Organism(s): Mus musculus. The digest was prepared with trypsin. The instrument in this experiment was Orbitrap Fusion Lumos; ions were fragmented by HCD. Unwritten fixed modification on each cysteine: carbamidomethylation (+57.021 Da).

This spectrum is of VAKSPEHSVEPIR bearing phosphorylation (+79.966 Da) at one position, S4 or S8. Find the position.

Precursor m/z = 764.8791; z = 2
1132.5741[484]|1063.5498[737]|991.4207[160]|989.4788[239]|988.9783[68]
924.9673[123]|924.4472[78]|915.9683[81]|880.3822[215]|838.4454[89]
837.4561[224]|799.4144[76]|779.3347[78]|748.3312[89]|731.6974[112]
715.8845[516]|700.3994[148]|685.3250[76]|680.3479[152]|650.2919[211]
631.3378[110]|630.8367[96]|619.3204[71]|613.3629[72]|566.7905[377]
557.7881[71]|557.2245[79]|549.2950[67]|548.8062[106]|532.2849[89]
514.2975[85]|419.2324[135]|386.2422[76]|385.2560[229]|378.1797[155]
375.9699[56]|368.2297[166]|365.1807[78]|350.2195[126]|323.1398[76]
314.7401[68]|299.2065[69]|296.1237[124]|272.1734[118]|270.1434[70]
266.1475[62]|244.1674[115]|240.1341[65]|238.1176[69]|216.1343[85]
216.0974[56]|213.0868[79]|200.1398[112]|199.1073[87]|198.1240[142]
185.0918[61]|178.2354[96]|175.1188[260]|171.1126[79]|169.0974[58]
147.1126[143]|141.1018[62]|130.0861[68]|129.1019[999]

Assigned site S4: VAKS[Phospho]PEHSVEPIR. y(6) at 700.3994, y(7) at 837.4561 and y(9) at 1063.5498 will fit S4 but will not fit S8.

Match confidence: very strong
Ion assignments:
y(1)	175.1188
y(3)	385.2560
y(4)	514.2975
y(5)	613.3629
y(6)	700.3994
y(7)	837.4561
y(7)^2	419.2324
y(9)	1063.5498
y(9)^2	532.2849
b(2)	171.1126
b(3)	299.2065
y(10)-H3PO4	1132.5741
y(10)-H3PO4^2	566.7905
y(11)-H3PO4^2	630.8367
b(4)-H3PO4	368.2297
precursor-H3PO4^2	715.8845
y(11)-H3PO4^2 M+1	631.3378